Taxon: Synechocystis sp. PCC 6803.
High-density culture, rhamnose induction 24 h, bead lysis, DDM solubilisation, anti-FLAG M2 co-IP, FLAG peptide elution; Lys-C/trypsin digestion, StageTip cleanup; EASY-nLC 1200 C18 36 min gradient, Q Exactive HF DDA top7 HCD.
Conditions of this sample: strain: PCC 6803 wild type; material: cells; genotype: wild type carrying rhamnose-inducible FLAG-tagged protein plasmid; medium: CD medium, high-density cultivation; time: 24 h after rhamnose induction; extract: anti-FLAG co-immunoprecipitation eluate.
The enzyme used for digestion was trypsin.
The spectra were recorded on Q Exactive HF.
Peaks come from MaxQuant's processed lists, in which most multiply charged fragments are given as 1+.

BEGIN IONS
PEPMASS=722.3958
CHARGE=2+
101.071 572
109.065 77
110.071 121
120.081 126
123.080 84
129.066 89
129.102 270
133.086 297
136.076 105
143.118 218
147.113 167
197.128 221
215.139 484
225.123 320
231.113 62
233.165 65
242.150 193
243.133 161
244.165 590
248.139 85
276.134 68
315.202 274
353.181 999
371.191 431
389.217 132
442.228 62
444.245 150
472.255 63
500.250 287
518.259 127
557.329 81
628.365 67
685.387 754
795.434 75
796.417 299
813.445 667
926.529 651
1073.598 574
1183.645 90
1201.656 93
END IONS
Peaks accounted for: b3-H2O+ at 353.18 | y7+ at 685.39 | y8+ at 813.45 | y9+ at 926.53 | y2+ at 244.17 | y10+ at 1073.60 | imm Q at 101.07 | a2+ at 215.14 | b3+ at 371.19 | b2-H2O+ at 225.12 | y8-NH3+ at 796.42 | b4-H2O+ at 500.25 | y3+ at 315.20 | y1-H2O+ at 129.10 | internal LQ at 242.15 | y1+ at 147.11 | b2+ at 243.13 | y4+ at 444.25 | internal LQF at 389.22 | b4+ at 518.26 | imm F at 120.08 | y11+ at 1201.66 | y11-H2O+ at 1183.65 | internal GA at 129.07 | internal QF-CO at 248.14 | y5+ at 557.33 | y8-H2O+ at 795.43 | internal QF at 276.13 | y6+ at 628.37
Possible identities:
  ELQFLQGAIEAPK	near certain, 99%
Molecular formula: C66H106N16O20
Calculated monoisotopic mass: 1442.7769 Da
Mass error: +0.1 ppm
Matched intensity: 87%
Cleavages seen: 11 of 12
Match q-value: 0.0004
Protein: Phosphoglycerate kinase (pgk, P74421)
Residues: 179-191
Taxon: Synechocystis sp.
Observed mass: 1442.777 Da